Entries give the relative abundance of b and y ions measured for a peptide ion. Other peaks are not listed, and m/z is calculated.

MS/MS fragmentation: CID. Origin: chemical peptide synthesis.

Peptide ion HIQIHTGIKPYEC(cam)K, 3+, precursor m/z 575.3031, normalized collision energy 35
  251.150 [250] b2+
  300.128 [12] y4++
  307.143 [363] y2+
  315.180 [62] b5++
  348.655 [38] y5++
  365.703 [75] b6++
  379.209 [50] b3+
  394.214 [137] b7++
  412.702 [62] y6++
  450.756 [125] b8++
  469.244 [38] y7++
  492.293 [137] b4+
  497.755 [62] y8++
  514.804 [750] b9++
  548.279 [300] y9++
  563.330 [488] b10++
  599.249 [75] y4+
  616.808 [75] y10++
  629.352 [125] b5+
  644.862 [38] b11++
  673.350 [100] y11++
  696.302 [525] y5+
  709.383 [612] b12++
  730.399 [100] b6+
  737.380 [788] y12++
  787.421 [213] b7+
  789.398 [300] b13++
  793.922 [1000] y13++
  824.397 [100] y6+
  900.505 [188] b8+
  937.481 [25] y7+
  994.503 [75] y8+
  1028.600 [25] b9+
  1095.550 [50] y9+

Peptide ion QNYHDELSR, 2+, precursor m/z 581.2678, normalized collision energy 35
  175.119 [130] y1+
  243.109 [159] b2+
  262.151 [130] y2+
  272.119 [14] b4++
  375.235 [362] y3+
  378.685 [362] y6++
  406.172 [188] b3+
  450.696 [58] b7++
  460.217 [232] y7++
  494.212 [43] b8++
  504.278 [1000] y4+
  517.239 [319] y8++
  543.231 [261] b4+
  619.305 [551] y5+
  658.258 [217] b5+
  756.363 [725] y6+
  787.301 [116] b6+
  900.385 [58] b7+
  919.427 [638] y7+
  987.417 [116] b8+
  1033.470 [14] y8+

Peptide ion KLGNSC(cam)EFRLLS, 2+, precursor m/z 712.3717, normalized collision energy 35
  219.134 [10] y2+
  242.186 [10] b2+
  488.319 [40] y4+
  546.766 [80] b9++
  563.271 [10] y9++
  603.308 [310] b10++
  635.388 [130] y5+
  648.324 [30] y11++
  659.850 [1000] b11++
  660.313 [260] b6+
  764.430 [40] y6+
  789.356 [70] b7+
  924.461 [50] y7+
  936.424 [20] b8+
  1011.493 [80] y8+
  1092.526 [10] b9+
  1125.536 [40] y9+
  1182.557 [250] y10+
  1205.609 [30] b10+
  1295.641 [150] y11+

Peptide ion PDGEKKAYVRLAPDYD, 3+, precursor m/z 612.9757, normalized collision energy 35
  213.087 [20] b2+
  297.108 [80] y2+
  328.174 [10] b6++
  399.151 [10] b4+
  445.224 [10] b8++
  509.188 [190] y4+
  527.246 [20] b5+
  556.275 [30] y9++
  572.809 [40] b10++
  580.225 [60] y5+
  591.793 [40] y10++
  629.351 [30] b11++
  655.341 [40] b6+
  664.870 [660] b12++
  693.309 [10] y6+
  713.396 [40] b13++
  719.888 [40] y12++
  770.910 [1000] b14++
  784.409 [10] y13++
  812.920 [60] y14++
  852.441 [770] b15++
  870.434 [30] y15++

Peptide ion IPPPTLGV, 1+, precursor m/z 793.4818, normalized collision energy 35
  486.292 [40] y5+
  506.297 [40] b5+
  583.345 [1000] y6+
  619.381 [160] b6+
  676.403 [50] b7+
  680.398 [570] y7+

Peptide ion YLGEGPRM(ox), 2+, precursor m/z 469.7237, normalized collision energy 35
  277.155 [350] b2+
  331.650 [20] y6++
  334.176 [40] b3+
  388.192 [30] y7++
  419.207 [60] y3+
  463.219 [70] b4+
  476.229 [170] y4+
  520.240 [20] b5+
  605.271 [40] y5+
  662.293 [1000] y6+
  773.394 [30] b7+
  775.377 [30] y7+

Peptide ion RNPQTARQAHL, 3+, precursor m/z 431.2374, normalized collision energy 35
  269.161 [67] y2+
  271.151 [22] b2+
  412.728 [89] b7++
  476.757 [133] b8++
  496.263 [22] b4+
  511.281 [89] y9++
  512.276 [911] b9++
  568.302 [44] y10++
  580.805 [1000] b10++

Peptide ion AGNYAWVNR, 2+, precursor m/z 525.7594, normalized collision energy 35
  175.119 [40] y1+
  243.109 [130] b3+
  289.162 [300] y2+
  388.230 [570] y3+
  404.709 [10] y6++
  406.172 [330] b4+
  461.730 [250] y7++
  477.209 [380] b5+
  490.241 [30] y8++
  574.310 [970] y4+
  645.347 [1000] y5+
  663.289 [180] b6+
  762.357 [80] b7+
  808.410 [210] y6+
  876.400 [30] b8+
  922.453 [20] y7+